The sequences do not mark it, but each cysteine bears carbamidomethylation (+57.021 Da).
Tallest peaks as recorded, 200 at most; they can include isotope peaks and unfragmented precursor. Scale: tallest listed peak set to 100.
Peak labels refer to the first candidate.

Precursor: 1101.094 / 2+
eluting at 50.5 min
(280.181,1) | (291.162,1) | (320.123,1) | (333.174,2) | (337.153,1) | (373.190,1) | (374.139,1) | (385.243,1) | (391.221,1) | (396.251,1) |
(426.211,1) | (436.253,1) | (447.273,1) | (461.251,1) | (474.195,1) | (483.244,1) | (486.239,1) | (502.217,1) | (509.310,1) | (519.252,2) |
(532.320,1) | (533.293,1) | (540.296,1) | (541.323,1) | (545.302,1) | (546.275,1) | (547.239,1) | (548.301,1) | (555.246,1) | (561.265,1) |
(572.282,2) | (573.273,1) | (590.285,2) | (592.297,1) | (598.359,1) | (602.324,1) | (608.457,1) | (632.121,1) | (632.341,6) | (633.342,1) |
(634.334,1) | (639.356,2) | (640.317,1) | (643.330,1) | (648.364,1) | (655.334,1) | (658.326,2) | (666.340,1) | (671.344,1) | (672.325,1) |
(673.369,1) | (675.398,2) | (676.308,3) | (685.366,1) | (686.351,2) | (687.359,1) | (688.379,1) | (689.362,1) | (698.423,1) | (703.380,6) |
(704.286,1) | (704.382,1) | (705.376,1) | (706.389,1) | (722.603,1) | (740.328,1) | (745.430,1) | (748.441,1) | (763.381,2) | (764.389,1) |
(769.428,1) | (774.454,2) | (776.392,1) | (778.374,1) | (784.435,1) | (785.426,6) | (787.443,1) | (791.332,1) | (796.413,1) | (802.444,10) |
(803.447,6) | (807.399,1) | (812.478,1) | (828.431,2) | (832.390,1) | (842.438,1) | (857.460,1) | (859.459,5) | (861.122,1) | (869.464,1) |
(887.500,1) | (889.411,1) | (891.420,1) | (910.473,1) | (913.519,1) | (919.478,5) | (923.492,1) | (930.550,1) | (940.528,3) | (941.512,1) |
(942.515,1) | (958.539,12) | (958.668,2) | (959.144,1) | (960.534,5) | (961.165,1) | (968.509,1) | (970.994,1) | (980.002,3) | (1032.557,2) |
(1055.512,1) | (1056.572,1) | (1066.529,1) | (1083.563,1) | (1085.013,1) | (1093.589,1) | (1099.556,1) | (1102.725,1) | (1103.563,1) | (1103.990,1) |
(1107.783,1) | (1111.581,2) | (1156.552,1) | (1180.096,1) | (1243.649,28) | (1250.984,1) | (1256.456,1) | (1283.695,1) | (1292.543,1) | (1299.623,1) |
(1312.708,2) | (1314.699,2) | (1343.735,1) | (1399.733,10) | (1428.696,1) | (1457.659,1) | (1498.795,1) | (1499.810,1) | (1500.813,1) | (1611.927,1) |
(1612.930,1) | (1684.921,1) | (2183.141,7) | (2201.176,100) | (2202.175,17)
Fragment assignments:
- 333.174: y(3)
- 385.243: internal VTAL
- 519.252: b(5)
- 533.293: y(5)
- 572.282: b(6)-H2O
- 573.273: b(6)-NH3
- 590.285: b(6)
- 634.334: y(6)
- 685.366: b(7)-H2O
- 686.351: b(7)-NH3
- 687.359: b(7)-NH3 isotope
- 703.380: b(7)
- 704.382: b(7) isotope
- 763.381: y(7)
- 764.389: y(7) isotope
- 774.454: a(8)
- 784.435: b(8)-H2O
- 785.426: b(8)-NH3
- 802.444: b(8)
- 803.447: b(8) isotope
- 842.438: b(9)-NH3
- 859.459: b(9)
- 919.478: y(9)
- 940.528: b(10)-H2O
- 941.512: b(10)-NH3
- 942.515: b(10)-NH3 isotope
- 958.539: b(10)
- 1032.557: y(10)
- 1243.649: y(12)
- 1399.733: y(14)
- 1498.795: y(15)
- 1499.810: y(15) isotope
- 1500.813: y(15) 2nd isotope
- 2201.176: precursor
- 2202.175: precursor isotope
Leading candidate: FNGVTALVGVPNIGVETSIGEK (99%)
Modified residues: none; Theoretical neutral mass: 2200.1739 Da; Explained intensity: 70%; Bond coverage: 12 of 21; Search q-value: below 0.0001; From protein: DUF3575 domain-containing protein (SAMN05444388_104139, A0A1M5ME02); Protein's organism: Flavobacterium johnsoniae

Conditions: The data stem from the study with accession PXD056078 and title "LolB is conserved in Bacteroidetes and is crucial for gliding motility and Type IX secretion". Species sampled: Flavobacterium johnsoniae. Protease used: trypsin. Run on timsTOF Pro.